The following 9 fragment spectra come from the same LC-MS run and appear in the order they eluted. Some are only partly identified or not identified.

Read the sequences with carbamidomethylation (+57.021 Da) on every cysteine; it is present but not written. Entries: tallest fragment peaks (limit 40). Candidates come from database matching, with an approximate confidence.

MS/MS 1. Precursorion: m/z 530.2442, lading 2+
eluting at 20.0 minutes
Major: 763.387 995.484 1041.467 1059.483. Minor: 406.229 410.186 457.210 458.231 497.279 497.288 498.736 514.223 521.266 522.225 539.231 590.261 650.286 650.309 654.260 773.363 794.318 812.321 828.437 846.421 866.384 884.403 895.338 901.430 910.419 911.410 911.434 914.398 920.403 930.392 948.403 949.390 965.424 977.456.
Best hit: [Formyl]-HMLEDGTTK
Posterior probability: 0.85
Elemental formula: C43H70N12O17S; Matched intensity: 56%
Fragment annotation: 406.229 [y4], 410.186 [b3], 521.266 [y5], 539.231 [b4], 650.309 [y6], 654.260 [b5], 763.387 [y7], 794.318 [b7-H2O], 812.321 [b7], 1059.483 [prec]

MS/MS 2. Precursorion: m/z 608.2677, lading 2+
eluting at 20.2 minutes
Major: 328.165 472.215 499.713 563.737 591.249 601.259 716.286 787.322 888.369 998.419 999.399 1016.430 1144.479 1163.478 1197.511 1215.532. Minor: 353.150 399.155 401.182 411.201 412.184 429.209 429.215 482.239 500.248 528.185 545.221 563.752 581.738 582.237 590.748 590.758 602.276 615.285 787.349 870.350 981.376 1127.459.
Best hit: AQQTADEAN[Ammonia-loss]ER
Posterior probability: 0.70
Fragment annotation: 328.165 [b3], 401.182 [y3], 411.201 [b4-H2O], 412.184 [b4-NH3], 429.209 [b4], 472.215 [y4], 482.239 [b5-H2O], 499.713 [y9-H2O^2], 500.248 [b5], 563.737 [y10-H2O^2], 601.259 [y5], 716.286 [y6], 787.322 [y7], 870.350 [y8-H2O], 888.369 [y8], 998.419 [y9-H2O], 999.399 [y9-NH3], 1016.430 [y9], 1127.459 [y10-NH3], 1144.479 [y10], 1215.532 [prec]

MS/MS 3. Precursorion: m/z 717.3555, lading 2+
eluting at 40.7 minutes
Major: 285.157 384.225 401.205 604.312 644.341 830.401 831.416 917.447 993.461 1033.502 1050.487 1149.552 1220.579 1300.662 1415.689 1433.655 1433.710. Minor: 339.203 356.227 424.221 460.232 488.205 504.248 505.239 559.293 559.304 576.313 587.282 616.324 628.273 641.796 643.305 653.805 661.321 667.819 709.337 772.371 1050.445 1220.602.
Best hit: VNAVGYGESRPVAD
Posterior probability: 0.99
Elemental formula: C61H96N18O22; Matched intensity: 75%
Fragment annotation: 285.157 [b3], 356.227 [a4], 384.225 [b4], 401.205 [y4], 424.221 [b5-NH3], 576.313 [a6], 587.282 [b6-NH3], 604.312 [b6], 644.341 [y6], 661.321 [b7], 667.819 [y13^2], 772.371 [b8-H2O], 830.401 [y8], 993.461 [y9], 1033.502 [b10], 1050.487 [y10], 1149.552 [y11], 1220.579 [y12], 1300.662 [b13], 1433.710 [prec]

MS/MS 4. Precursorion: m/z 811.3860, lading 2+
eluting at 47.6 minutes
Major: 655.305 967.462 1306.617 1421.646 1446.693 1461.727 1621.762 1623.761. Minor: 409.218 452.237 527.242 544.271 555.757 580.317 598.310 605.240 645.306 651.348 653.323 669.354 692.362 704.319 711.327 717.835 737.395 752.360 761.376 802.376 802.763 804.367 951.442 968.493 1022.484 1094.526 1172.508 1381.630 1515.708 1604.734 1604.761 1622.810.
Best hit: LSDPNQPN[Deamidated]AQFYAR
Posterior probability: 0.30
Close rivals: LSDPNQPNAQ[Deamidated]FYAR 0.10
The doubt is over which residue is modified.
Fragment annotation for the leading candidate: 409.218 [y3], 527.242 [b5], 655.305 [b6], 711.327 [y12^2], 752.360 [b7], 802.376 [prec-H2O^2], 967.462 [y8], 1306.617 [y11], 1421.646 [y12], 1621.762 [prec]

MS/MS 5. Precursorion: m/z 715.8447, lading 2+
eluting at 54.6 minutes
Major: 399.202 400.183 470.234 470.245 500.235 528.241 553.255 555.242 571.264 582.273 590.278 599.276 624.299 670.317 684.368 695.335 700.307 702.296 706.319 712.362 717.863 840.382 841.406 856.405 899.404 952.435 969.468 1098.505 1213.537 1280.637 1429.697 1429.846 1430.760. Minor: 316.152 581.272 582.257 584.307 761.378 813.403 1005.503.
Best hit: AQAQAEIEQELNS
Posterior probability: 0.99
Elemental formula: C58H95N17O25; Matched intensity: 49%
Fragment annotation: 316.152 [y3-NH3], 399.202 [b4], 400.183 [internal-AQAE], 470.234 [b5], 500.235 [internal-EIEQ], 581.272 [b6-H2O], 582.257 [b6-NH3], 590.278 [y5], 599.276 [b6], 684.368 [a7], 695.335 [b7-NH3], 702.296 [y6-NH3], 712.362 [b7], 841.406 [b8], 952.435 [b9-NH3], 969.468 [b9], 1098.505 [b10]

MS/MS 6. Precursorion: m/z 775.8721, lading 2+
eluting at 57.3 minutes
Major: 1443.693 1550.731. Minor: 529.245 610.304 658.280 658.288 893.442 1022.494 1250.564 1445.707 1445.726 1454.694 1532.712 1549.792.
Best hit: PGVSGMEPSVFSSNR
Posterior probability: 0.60
Fragment annotation: 529.245 [b6], 658.288 [b7], 893.442 [y8], 1022.494 [y9], 1550.731 [prec]

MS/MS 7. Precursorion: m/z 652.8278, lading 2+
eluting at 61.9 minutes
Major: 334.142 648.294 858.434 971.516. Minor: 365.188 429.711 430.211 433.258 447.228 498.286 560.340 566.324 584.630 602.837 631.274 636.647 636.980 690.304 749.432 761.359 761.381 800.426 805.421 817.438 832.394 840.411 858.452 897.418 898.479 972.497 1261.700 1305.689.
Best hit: DAFLPIGDNNTK
Posterior probability: 0.90
Elemental formula: C57H89N15O20; Matched intensity: 65%
Fragment annotation: 334.142 [b3], 447.228 [b4], 631.274 [y6-NH3], 648.294 [y6], 761.381 [y7], 840.411 [y8-H2O], 858.434 [y8], 971.516 [y9]

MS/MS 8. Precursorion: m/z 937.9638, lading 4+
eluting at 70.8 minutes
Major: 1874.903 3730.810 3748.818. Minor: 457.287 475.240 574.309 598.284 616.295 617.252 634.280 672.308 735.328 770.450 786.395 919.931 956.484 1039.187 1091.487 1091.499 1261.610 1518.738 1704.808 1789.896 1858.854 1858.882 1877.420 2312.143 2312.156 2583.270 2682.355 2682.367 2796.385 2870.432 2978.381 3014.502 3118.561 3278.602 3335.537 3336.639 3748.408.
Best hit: LGNEGYTFANVN[Deamidated]GVPEAHDDDKTVSVTFVVDPGKR
Posterior probability: 0.75
Fragment annotation: 457.287 [y4], 617.252 [b6-NH3], 634.280 [b6], 735.328 [b7], 770.450 [y7], 956.484 [y27^3], 1039.187 [y29^3], 1874.903 [prec^2], 2312.156 [y21], 2583.270 [y24], 2682.355 [y25], 2796.385 [y26], 3014.502 [y28], 3278.602 [y30], 3748.818 [prec]

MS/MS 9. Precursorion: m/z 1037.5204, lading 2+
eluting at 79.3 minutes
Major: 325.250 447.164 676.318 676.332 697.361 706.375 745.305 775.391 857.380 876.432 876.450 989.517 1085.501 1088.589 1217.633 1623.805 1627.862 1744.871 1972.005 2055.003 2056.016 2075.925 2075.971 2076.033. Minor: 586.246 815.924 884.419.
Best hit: ETESPAELEVLTVTAEAER
Posterior probability: 0.90
Elemental formula: C87H144N22O36; Matched intensity: 30%
Fragment annotation: 447.164 [b4], 676.332 [y6], 775.391 [y7], 857.380 [b8], 876.450 [y8], 989.517 [y9], 1085.501 [b10], 1088.589 [y10], 1217.633 [y11], 1627.862 [y15]

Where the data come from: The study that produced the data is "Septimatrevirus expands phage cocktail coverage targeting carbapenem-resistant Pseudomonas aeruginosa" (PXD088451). Digested with trypsin. Acquired on timsTOF HT.